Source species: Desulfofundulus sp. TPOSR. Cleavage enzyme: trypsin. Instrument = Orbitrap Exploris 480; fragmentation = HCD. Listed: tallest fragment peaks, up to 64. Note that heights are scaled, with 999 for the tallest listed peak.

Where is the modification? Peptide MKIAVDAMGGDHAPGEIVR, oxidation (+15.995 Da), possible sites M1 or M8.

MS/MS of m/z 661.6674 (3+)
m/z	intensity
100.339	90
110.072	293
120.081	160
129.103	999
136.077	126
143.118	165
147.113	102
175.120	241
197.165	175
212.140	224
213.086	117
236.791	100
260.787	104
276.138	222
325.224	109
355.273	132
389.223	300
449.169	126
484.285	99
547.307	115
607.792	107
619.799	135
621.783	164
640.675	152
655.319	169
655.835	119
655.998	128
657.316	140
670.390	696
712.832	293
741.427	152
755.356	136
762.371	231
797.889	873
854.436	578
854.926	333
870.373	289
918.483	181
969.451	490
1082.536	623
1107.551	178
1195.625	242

The site is M1, that is, M[Oxidation]KIAVDAMGGDHAPGEIVR. M1 fits b3 at 389.223, y16^2 at 797.889 and y17^2 at 854.436; the alternative, M8, fails to.

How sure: very strong, 99%
Explained peaks:
175.120 y1
670.390 y6
741.427 y7
1107.551 y11
619.799 y12^2
655.319 y13^2
712.832 y14^2
762.371 y15^2
797.889 y16^2
854.436 y17^2
918.483 y18^2
276.138 b2
389.223 b3
621.783 b12^2
657.316 b13^2
212.140 b2-CH4SO
325.224 b3-CH4SO
655.998 parent-NH3^3
110.072 imm(H)
Likely interfering peptide: KIIVDTYGGMAR, 2+, precursor 662.36. Ions: b3 355.273, y7 755.356, y9 969.451, y10 1082.536, y11 1195.625